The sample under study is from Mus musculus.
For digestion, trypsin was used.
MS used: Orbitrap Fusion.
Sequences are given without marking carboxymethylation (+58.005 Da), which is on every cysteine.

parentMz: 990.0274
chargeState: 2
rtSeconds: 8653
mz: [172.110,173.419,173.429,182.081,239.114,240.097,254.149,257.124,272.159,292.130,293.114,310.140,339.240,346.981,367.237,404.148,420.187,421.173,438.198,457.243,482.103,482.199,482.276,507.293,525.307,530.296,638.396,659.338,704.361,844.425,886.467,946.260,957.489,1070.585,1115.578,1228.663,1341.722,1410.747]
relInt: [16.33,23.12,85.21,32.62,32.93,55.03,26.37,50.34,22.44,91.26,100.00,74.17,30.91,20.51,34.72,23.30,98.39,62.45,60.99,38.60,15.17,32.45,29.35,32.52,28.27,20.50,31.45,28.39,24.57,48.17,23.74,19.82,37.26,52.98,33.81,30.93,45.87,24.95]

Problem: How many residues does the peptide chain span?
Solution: 18 amino acid residues.

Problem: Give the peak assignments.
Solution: 182.081 -> y(1); 310.140 -> y(2); 438.198 -> y(3); 272.159 -> b(3); 525.307 -> b(6); 638.396 -> b(7); 1115.578 -> b(11); 1228.663 -> b(12); 1341.722 -> b(13); 292.130 -> y(2)-H2O; 293.114 -> y(2)-NH3; 420.187 -> y(3)-H2O; 421.173 -> y(3)-NH3; 254.149 -> b(3)-H2O; 507.293 -> b(6)-H2O; 1410.747 -> b(14)-H2O; 367.237 -> internal-PGVI; 457.243 -> internal-SIQQ; 530.296 -> internal-PGVIY; 659.338 -> internal-PGVIYE

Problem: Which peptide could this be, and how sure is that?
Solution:
1. GLTPGVIYEGQLISIQQY, probability 99%

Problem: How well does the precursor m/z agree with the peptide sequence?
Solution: Error -0.5 ppm vs. calculated m/z 990.0278.